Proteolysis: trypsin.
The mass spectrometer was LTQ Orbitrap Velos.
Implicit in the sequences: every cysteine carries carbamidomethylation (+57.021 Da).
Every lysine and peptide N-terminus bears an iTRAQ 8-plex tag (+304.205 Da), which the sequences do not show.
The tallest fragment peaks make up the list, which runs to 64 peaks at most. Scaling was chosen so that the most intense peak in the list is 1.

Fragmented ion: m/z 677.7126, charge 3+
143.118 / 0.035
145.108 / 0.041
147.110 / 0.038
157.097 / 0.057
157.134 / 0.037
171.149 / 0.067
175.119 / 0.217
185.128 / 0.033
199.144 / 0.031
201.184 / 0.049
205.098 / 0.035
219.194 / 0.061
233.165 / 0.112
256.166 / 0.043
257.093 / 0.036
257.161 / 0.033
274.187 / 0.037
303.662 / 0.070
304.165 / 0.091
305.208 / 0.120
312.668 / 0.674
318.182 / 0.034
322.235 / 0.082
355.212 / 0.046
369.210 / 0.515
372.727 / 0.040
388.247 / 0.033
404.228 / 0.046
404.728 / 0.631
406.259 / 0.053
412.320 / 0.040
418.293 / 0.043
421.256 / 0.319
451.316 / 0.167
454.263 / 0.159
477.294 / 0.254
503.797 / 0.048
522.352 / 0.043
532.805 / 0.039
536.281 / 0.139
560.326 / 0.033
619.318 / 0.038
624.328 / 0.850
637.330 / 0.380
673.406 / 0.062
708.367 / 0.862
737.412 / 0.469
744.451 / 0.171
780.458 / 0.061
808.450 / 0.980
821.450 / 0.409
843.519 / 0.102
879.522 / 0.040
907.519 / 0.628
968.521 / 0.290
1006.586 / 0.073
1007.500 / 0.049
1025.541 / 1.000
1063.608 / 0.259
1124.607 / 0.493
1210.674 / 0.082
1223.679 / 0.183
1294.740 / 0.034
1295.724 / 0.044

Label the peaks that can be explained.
{"175.119": "y1+", "274.187": "y2+", "421.256": "y3+", "536.281": "y4+", "637.330": "y5+", "708.367": "y6+", "821.450": "y7+", "968.521": "y8+", "1025.541": "y9+", "1124.607": "y10+", "1223.679": "y11+", "406.259": "b1+", "477.294": "b2+", "624.328": "b3+", "737.412": "b4+", "808.450": "b5+", "907.519": "b6+", "1006.586": "b7+", "1063.608": "b8+", "1210.674": "b9+", "257.161": "y2-NH3+", "404.228": "y3-NH3+", "619.318": "y5-H2O+", "744.451": "b5-CH4SO+", "843.519": "b6-CH4SO+", "780.458": "a5+", "879.522": "a6+", "157.097": "internal-VG", "157.134": "internal-LA-CO", "171.149": "internal-VV-CO", "185.128": "internal-LA", "199.144": "internal-VV", "205.098": "internal-GF", "256.166": "internal-VVG", "304.165": "internal-VGF", "318.182": "internal-GFI"}

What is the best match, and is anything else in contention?
TAM[Oxidation]LAVVGFIATDFVR
Confidence: high, 99%